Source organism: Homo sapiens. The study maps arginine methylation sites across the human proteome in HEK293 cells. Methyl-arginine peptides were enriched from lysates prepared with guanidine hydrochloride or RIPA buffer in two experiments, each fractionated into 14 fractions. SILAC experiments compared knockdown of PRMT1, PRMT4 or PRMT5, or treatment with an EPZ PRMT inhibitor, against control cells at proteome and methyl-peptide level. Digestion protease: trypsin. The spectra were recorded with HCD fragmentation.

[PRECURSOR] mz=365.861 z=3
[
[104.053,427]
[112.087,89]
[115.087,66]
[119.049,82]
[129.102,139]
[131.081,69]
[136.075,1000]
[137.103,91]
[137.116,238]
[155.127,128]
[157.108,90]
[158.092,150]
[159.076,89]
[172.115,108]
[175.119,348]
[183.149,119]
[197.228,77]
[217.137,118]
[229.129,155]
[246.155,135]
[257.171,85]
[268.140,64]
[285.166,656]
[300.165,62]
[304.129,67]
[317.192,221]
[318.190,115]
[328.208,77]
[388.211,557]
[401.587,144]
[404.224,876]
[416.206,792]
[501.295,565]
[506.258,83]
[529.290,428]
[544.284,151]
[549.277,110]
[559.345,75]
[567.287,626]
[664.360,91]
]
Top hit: RQMIYSAAR, almost certain
Formula: C46H78N16O13S | Theoretical neutral mass: 1094.5655 Da | Intensity explained: 79% | Species: Homo sapiens | Neutral mass: 1094.561 Da
Fragment assignments: 104.053: immonium M, 112.087: immonium R-NH3, 131.081: internal-SA-CO, 136.075: immonium Y, 157.108: y1-H2O, 158.092: y1-NH3, 159.076: internal-SA, 175.119: y1, 229.129: y2-NH3, 246.155: y2, 257.171: a2, 268.140: b2-NH3, 285.166: b2, 300.165: y3-NH3, 317.192: y3, 388.211: a3, 404.224: y4, 416.206: b3, 501.295: a4, 529.290: b4, 549.277: y5-H2O, 567.287: y5